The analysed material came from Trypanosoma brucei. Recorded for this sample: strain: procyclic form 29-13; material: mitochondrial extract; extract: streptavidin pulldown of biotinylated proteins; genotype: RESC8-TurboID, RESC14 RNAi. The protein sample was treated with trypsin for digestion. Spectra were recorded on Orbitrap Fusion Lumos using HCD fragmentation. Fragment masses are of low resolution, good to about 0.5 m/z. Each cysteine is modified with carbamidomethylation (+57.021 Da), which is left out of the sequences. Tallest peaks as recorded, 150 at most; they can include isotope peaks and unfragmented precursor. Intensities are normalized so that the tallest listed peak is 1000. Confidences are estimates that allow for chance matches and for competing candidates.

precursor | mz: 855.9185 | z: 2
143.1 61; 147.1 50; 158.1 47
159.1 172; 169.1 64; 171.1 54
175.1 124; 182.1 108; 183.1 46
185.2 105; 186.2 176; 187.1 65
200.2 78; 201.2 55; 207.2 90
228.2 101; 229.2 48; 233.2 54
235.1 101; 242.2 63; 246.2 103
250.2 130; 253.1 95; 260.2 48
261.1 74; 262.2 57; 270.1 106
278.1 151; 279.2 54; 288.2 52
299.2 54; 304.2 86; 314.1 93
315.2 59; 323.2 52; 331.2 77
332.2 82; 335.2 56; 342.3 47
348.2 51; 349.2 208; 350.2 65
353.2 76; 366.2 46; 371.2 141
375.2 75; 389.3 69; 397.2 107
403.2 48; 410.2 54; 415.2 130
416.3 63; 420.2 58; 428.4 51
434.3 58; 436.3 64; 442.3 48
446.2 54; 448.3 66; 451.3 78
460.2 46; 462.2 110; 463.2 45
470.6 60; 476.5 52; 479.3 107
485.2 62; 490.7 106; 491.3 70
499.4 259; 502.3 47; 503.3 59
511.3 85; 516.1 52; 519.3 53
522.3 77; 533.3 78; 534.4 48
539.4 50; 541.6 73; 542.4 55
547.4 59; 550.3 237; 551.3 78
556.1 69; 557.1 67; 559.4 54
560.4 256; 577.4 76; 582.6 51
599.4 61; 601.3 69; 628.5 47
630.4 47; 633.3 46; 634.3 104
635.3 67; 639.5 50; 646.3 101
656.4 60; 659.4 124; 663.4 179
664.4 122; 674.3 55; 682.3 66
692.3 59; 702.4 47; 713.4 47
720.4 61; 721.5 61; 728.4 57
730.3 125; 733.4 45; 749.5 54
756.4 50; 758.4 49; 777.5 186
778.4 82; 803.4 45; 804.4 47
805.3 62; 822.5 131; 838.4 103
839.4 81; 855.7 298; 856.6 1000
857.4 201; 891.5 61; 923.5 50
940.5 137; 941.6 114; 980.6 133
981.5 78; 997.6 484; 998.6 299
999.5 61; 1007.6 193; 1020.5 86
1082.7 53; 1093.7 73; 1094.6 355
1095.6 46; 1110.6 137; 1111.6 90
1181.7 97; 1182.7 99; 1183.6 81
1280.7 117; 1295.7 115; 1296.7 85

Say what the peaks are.
182.1: y1 | 253.1: y2 | 416.3: y3 | 601.3: y5 | 228.2: b2 | 342.3: b3 | 479.3: b4 | 550.3: b5 | 663.4: b6 | 777.5: b7 | 940.5: b8 | 997.6: b9 | 499.4: b9^2 | 1110.6: b10 | 1181.7: b11 | 1295.7: b12 | 235.1: y2-H2O | 462.2: b4-NH3 | 533.3: b5-NH3 | 646.3: b6-NH3 | 923.5: b8-NH3 | 200.2: a2 | 451.3: a4 | 522.3: a5 | 463.2: b4-NH3 isotope | 551.3: b5 isotope | 778.4: b7 isotope | 998.6: b9 isotope | 1111.6: b10 isotope | 1296.7: b12 isotope

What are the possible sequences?
NLNHALNYGIANYAY (99%)

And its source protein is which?
Uncharacterized protein (30M24.380, Q586P5), residues 825 to 839.

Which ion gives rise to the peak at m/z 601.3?
The peak at m/z 601.3 is y5: the last 5 residues (ANYAY), charge 1+.

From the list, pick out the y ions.
y1, y2, y3 and y5.